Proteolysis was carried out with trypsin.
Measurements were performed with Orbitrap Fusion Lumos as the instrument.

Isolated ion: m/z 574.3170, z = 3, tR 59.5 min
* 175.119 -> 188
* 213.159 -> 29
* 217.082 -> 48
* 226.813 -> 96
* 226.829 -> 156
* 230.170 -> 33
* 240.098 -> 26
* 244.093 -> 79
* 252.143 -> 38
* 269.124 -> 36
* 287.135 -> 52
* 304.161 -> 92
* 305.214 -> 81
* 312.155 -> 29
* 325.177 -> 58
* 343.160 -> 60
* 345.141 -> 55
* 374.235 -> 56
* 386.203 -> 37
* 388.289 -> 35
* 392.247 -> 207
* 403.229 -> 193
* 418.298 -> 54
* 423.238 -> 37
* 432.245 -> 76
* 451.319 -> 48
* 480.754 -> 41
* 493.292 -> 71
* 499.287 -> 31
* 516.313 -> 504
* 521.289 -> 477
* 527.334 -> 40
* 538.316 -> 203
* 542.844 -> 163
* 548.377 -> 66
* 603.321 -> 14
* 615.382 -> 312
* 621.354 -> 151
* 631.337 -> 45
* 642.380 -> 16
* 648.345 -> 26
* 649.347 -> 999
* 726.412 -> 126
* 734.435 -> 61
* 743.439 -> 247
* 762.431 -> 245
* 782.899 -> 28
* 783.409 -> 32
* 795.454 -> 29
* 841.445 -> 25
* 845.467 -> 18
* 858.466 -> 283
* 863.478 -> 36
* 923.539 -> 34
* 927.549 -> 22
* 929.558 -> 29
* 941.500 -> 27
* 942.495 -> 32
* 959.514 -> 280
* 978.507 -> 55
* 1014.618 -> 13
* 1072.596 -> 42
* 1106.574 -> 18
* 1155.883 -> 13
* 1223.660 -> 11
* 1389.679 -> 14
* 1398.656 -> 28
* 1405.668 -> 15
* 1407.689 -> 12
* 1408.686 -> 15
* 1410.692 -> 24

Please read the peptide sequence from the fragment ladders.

For precursor m/z 574.3170 and charge 3+: neutral mass 1719.929 Da.

In the y series, reading runs from the C-terminus and begins at water plus a proton (19.018):
y1 175.119: +156.101 = R
y2 304.161: +129.042 = E
y3 403.229: +99.068 = V
y4 516.313: +113.084 = L/I
y5 615.382: +99.069 = V
y6 743.439: +128.057 = Q
y7 858.466: +115.027 = D
y8 959.514: +101.048 = T
y9 1072.596: +113.082 = L/I
Mass difference, last y ion to MH+: 648.34 = an unassigned stretch

Stepping through the b ions from the N-terminus, beginning from a proton (1.007):
b1 392.247: +391.240 = S with the terminal +304.21
b2 521.289: +129.042 = E
b3 649.347: +128.058 = Q
b4 762.431: +113.084 = L/I
b5 863.478: +101.047 = T
b6 978.507: +115.029 = D

The peptide in the match is (tmtpro)-SEQLTDQVLVER, at 1719.933 Da by calculation. Caveat: nothing in these steps tells L from I.

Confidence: 0.99
Ion assignments: 649.347 b3, 516.313 y4, 521.289 b2, 615.382 y5, 858.466 y7, 959.514 y8, 743.439 y6, 762.431 b4, 392.247 b1, 403.229 y3, 175.119 y1, 621.354 a3, 726.412 y6-NH3, 304.161 y2, 305.214 whole tag, 244.093 internal DQ, 493.292 a2, 734.435 a4, 343.160 internal DQV, 978.507 b6, 345.141 internal TDQ, 287.135 y2-NH3, 217.082 internal TD, 631.337 b3-H2O, 1072.596 y9, 386.203 y3-NH3, 863.478 b5, 942.495 y8-NH3, 499.287 y4-NH3, 213.159 internal VL, 941.500 y8-H2O, 841.445 y7-NH3, 845.467 b5-H2O